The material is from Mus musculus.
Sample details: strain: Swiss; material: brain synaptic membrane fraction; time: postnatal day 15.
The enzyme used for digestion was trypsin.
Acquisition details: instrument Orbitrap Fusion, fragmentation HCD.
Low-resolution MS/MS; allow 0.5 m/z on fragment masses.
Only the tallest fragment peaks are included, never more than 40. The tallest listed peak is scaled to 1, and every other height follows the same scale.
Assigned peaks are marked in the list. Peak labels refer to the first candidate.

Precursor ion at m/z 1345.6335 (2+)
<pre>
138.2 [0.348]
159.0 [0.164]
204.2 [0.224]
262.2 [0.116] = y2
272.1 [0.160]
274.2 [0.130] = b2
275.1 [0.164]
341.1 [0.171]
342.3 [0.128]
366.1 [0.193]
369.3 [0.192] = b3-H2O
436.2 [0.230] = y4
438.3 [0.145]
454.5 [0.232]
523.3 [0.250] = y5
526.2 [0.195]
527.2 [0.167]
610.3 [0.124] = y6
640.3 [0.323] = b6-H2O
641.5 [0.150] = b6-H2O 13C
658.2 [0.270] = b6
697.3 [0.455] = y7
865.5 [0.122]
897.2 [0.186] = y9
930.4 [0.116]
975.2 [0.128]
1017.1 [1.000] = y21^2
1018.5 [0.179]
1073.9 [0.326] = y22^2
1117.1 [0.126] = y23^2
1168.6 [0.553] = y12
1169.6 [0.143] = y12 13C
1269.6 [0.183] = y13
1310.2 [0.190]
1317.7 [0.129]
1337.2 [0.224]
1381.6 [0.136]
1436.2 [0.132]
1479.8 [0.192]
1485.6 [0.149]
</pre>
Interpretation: WSLASLPSSGYGTNTPSSTVSSSSSSR (confidence 90%)
Modifications: none
Chemical formula: C112H176N32O45
Mass error: +2.1 ppm
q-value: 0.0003
Source protein: Microtubule-associated serine/threonine-protein kinase 3 (Mast3, Q3U214)
Measured neutral mass: 2689.252 Da